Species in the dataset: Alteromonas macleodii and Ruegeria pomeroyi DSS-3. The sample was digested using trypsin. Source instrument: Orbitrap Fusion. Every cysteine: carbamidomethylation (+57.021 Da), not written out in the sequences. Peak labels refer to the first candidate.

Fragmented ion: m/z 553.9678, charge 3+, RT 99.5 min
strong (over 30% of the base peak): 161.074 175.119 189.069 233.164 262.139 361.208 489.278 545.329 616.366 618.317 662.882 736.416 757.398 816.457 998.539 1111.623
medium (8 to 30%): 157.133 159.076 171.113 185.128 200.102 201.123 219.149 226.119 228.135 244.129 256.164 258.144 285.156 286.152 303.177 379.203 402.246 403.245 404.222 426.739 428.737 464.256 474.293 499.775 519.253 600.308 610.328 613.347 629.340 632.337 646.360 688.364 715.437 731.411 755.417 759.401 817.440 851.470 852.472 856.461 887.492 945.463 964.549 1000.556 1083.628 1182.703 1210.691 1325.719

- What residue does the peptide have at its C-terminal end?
  K, lysine.

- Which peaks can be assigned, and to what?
  * 262.139 = y2+ +DK
* 361.208 = y3+ +V
* 474.293 = y4+ +L
* 545.329 = y5+ +A
* 616.366 = y6+ +A
* 715.437 = y7+ +V
* 613.347 = y11++
* 662.882 = y12++ +V
* 736.416 = y13++ +F
* 189.069 = b2+ +GM
* 688.364 = b6+
* 945.463 = b8+ +EQ
* 757.398 = b14++
* 244.129 = y2-H2O+
* 161.074 = a2+
* 256.164 = int(AAL)
* 403.245 = int(FVR)

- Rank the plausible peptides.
  1. GMFVRPEQVAALVDK - confident, 99%

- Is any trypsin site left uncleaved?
  Count: 0.

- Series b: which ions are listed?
  b2, b6, b8 and b14.

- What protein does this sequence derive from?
  Phenylacetate-CoA ligase, putative (SPO3289, Q5LNC3, Ruegeria pomeroyi), residues 321 to 335.

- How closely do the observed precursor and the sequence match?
  The calculated m/z comes out at 553.9677, for an error of +0.1 ppm.